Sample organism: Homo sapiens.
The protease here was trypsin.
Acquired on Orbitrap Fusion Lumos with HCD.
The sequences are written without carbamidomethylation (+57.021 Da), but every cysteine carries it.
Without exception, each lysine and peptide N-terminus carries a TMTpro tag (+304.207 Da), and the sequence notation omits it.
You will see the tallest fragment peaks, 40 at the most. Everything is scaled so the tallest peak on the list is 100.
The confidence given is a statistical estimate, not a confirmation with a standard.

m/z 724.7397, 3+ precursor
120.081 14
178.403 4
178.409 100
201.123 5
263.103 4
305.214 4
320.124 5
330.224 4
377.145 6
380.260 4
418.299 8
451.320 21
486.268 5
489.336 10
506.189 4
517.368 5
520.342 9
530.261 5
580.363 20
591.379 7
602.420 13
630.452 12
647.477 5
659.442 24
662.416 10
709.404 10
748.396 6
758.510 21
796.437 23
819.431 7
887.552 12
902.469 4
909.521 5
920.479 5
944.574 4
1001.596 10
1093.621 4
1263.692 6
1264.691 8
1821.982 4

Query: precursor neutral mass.
Applying (m/z − 1.00728) × 3 yields 2171.197 Da.

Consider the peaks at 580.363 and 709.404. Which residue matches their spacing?
Observed difference: 129.041. Matching residue: glutamate (E). Residue mass: 129.043.

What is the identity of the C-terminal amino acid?
Lysine (K)

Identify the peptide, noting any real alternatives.
LAIGVEGGFDLSEEK
Match confidence: 0.99

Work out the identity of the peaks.
120.081,imm(F)
201.123,internal-LS
263.103,internal-FD
305.214,tag ion
320.124,internal-GFD
377.145,internal-GGFD
418.299,b1
451.320,y1
489.336,b2
580.363,y2
602.420,b3
659.442,b4
709.404,y3
758.510,b5
796.437,y4
887.552,b6
909.521,y5
944.574,b7
1001.596,b8
1263.692,b10
1264.691,b10 isotope

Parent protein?
Ubiquitin carboxyl-terminal hydrolase 5 (USP5, P45974), residues 99 to 113.

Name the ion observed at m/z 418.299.
mz=418.299; ion=b1; description=the first residue (L), charge 1+

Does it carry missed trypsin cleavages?
No missed cleavages.